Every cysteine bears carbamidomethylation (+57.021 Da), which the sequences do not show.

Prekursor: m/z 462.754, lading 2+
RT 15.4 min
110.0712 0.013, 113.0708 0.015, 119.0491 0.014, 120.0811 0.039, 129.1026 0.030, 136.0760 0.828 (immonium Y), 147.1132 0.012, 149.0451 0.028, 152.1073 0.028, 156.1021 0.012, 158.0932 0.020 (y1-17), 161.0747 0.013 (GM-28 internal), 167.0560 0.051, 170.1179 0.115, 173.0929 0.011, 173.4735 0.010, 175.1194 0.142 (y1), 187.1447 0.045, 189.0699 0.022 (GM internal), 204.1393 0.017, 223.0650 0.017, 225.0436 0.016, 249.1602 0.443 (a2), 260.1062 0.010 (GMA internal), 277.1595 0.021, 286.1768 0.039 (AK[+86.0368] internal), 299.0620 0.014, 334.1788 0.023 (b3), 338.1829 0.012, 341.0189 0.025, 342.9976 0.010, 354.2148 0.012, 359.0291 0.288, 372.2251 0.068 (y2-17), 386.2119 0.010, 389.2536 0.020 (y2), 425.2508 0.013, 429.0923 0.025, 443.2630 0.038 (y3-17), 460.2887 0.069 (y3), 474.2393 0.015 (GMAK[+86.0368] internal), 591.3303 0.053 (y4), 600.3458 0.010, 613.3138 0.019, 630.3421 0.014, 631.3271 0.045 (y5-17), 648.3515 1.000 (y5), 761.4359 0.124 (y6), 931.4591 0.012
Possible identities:
#1 YIGMAK[+86.0368]R (0.90)
Mods: hydroxyisobutyrylation on K6
Elemental formula: C41H69N11O11S
Share of listed intensity explained: 76%
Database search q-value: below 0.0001
From protein: ADP-ribosylation factor-like protein 6-interacting protein 1 (Arl6ip1, Q9JKW0)
Location: 183-189
Organism: Mus musculus

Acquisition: This sample is of Mus musculus origin. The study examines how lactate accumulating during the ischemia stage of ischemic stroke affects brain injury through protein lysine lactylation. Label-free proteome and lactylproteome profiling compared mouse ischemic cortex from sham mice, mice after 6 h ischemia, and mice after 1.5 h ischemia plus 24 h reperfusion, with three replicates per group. Protease used: trypsin. Recorded with HCD fragmentation (instrument: Q Exactive Plus).